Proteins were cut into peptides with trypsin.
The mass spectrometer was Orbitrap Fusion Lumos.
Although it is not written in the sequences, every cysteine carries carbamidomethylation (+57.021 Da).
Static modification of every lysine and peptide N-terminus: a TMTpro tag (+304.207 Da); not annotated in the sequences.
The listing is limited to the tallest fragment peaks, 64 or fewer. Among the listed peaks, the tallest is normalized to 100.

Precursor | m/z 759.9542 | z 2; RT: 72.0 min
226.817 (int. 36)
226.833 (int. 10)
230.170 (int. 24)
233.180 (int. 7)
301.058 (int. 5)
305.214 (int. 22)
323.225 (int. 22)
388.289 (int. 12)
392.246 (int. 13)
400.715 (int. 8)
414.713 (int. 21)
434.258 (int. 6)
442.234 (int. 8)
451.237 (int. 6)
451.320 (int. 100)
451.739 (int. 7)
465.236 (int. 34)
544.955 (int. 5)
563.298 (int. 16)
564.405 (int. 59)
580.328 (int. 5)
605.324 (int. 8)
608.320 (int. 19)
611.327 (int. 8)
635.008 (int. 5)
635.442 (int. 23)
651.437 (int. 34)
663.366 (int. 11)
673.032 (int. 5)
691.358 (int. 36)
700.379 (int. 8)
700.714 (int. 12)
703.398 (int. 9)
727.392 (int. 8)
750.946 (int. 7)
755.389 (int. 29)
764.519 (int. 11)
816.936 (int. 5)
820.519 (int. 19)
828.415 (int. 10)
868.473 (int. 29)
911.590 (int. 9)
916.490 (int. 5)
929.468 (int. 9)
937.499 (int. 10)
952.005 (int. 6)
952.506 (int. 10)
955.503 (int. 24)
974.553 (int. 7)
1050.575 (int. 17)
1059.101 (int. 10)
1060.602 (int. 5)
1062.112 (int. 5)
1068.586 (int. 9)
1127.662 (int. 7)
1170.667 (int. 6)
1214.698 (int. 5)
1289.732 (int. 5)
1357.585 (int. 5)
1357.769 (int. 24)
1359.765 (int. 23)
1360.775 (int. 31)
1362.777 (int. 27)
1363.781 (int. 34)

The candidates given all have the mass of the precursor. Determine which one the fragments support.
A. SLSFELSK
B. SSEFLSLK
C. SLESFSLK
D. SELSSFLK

B. How many b and y ions match? 6 for A, 12 for B, 8 for C and 6 for D.

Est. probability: 99%
Matched peaks:
- cleaved tag, 305.214
- b1, 392.246
- y1, 451.320
- y2, 564.405
- a3, 580.328
- b3, 608.320
- y3, 651.437
- a4, 727.392
- prec-H2O(2+), 750.946
- b4, 755.389
- y4, 764.519
- b5, 868.473
- y5, 911.590
- b6-H2O, 937.499
- b6, 955.503
- b7-H2O, 1050.575
- b7, 1068.586
- y7, 1127.662